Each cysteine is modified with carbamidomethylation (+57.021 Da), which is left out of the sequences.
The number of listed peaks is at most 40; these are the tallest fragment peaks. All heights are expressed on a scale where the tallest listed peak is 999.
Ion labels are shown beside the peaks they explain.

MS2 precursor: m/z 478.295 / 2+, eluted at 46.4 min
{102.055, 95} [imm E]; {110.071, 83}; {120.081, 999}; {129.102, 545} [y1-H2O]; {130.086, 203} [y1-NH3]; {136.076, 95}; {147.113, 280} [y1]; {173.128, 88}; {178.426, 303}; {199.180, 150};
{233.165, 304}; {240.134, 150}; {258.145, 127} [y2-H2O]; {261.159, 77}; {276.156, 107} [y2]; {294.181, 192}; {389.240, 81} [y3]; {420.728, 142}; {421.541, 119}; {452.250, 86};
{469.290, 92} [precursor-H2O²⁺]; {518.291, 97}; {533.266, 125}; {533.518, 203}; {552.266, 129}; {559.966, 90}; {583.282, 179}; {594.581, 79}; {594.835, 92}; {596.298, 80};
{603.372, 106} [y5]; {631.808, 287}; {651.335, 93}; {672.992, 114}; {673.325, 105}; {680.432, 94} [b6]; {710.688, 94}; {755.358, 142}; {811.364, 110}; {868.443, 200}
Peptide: (-17.03)-QIKTLIEK (99%)
PTMs: cyclisation to pyroglutamate on the N-terminus | Elemental formula: C44H78N10O13 | Matched intensity: 26% | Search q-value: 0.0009 | Organism: Homo sapiens | Neutral mass: 954.575 Da

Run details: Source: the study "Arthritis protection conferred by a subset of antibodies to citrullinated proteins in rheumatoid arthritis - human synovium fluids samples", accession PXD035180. The sample originates from Homo sapiens. Recorded for this sample: material: synovial fluid, immunoprecipitated; clinical group: rheumatoid arthritis. Digestion enzyme: trypsin. Spectra were recorded on Orbitrap Fusion Lumos using HCD fragmentation.